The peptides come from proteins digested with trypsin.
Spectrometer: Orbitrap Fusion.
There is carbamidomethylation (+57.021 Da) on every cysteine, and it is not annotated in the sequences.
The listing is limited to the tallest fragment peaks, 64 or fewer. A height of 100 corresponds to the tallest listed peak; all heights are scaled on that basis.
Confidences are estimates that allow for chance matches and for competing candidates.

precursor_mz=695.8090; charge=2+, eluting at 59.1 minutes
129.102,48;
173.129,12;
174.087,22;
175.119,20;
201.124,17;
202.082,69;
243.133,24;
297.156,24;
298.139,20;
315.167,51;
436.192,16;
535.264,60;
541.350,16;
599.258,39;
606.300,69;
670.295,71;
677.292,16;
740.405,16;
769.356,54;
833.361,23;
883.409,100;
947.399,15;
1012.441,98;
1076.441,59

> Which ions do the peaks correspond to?
y1 +R 175.119; y3 +NM[Oxidation] 436.192; y4 +Y 599.258; y5 +A 670.295; y6 +Y 833.361; y7 +N 947.399; y8 +E 1076.441; b2 +NS 202.082; b3 +L 315.167; y4-CH4SO 535.264; y5-CH4SO 606.300; y6-CH4SO 769.356; y8-CH4SO 1012.441; b3-H2O 297.156; b3-NH3 298.139; a2 174.087; internal-SL-CO 173.129; internal-SL 201.124; internal-LE 243.133

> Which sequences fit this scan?
NSLENYAYNM[Oxidation]R
Estimated confidence: 99%
Lower-ranked matches: none